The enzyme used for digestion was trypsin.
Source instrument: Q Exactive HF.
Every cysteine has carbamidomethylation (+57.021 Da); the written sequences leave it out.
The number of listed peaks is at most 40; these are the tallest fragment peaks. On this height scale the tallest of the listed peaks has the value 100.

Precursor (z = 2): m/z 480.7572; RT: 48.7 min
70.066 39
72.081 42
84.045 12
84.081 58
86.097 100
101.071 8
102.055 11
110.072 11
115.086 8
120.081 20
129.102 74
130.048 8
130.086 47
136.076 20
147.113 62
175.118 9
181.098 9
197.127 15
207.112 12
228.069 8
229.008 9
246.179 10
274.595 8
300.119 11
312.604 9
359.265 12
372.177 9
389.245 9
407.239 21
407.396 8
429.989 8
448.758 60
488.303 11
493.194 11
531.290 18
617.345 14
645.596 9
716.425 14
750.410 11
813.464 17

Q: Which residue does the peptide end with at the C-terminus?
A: Lysine, symbol K.

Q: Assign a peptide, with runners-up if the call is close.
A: M(ox)PVEELVK 99%

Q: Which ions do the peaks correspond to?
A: 147.113 y1 | 246.179 y2 | 359.265 y3 | 488.303 y4 | 617.345 y5 | 716.425 y6 | 813.464 y7 | 407.239 y7^2 | 129.102 y1-H2O | 130.086 y1-NH3 | 181.098 b2-CH4SO | 448.758 precursor-CH4SO^2 | 197.127 internal-PV | 372.177 internal-EEL | 70.066 imm P | 72.081 imm V | 84.045 imm E-H2O | 84.081 imm K-NH3 | 86.097 imm L/I | 102.055 imm E